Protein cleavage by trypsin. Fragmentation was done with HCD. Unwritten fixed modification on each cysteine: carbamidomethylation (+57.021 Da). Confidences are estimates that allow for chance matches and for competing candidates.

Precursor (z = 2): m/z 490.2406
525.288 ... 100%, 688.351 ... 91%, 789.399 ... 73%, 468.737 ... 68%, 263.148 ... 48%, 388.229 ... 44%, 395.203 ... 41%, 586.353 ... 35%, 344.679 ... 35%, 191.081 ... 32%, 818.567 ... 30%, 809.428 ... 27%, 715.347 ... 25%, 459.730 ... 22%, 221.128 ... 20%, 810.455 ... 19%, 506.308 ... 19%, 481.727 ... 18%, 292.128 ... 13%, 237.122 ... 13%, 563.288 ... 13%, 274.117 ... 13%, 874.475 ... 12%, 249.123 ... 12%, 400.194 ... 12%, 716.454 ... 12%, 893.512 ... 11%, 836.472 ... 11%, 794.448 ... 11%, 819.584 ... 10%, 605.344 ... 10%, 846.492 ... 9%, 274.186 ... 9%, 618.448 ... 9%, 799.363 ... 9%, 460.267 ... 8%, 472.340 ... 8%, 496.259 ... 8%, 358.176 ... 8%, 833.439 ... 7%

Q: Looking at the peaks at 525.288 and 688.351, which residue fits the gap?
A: The peaks are 163.063 apart, matching tyrosine (Y) with residue mass 163.063.

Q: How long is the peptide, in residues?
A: Residues: 7.

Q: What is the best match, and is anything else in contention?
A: (carb)-FTYHNVR
Conf.: 0.99

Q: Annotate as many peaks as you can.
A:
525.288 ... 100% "y4", 688.351 ... 91% "y5", 789.399 ... 73% "y6", 468.737 ... 68% "none", 263.148 ... 48% "y4^2", 388.229 ... 44% "y3", 395.203 ... 41% "y6^2", 586.353 ... 35% "none", 344.679 ... 35% "y5^2", 191.081 ... 32% "b1", 818.567 ... 30% "none", 809.428 ... 27% "none", 715.347 ... 25% "none", 459.730 ... 22% "none", 221.128 ... 20% "none", 810.455 ... 19% "none", 506.308 ... 19% "none", 481.727 ... 18% "parent-NH3^2", 292.128 ... 13% "b2", 237.122 ... 13% "none", 563.288 ... 13% "none", 274.117 ... 13% "b2-H2O", 874.475 ... 12% "none", 249.123 ... 12% "none", 400.194 ... 12% "none", 716.454 ... 12% "none", 893.512 ... 11% "none", 836.472 ... 11% "none", 794.448 ... 11% "none", 819.584 ... 10% "none", 605.344 ... 10% "none", 846.492 ... 9% "none", 274.186 ... 9% "y2", 618.448 ... 9% "none", 799.363 ... 9% "none", 460.267 ... 8% "none", 472.340 ... 8% "none", 496.259 ... 8% "none", 358.176 ... 8% "none", 833.439 ... 7% "none"

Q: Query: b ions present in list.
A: b1 and b2.

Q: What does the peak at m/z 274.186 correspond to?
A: m/z 274.186 is y2: the last 2 residues (VR), charge 1+.

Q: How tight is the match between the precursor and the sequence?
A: Error in ppm: -0.5 (calculated m/z 490.2409).

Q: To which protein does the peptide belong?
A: Protein phosphatase Slingshot homolog 3 (SSH3, Q8TE77), residues 373 to 379.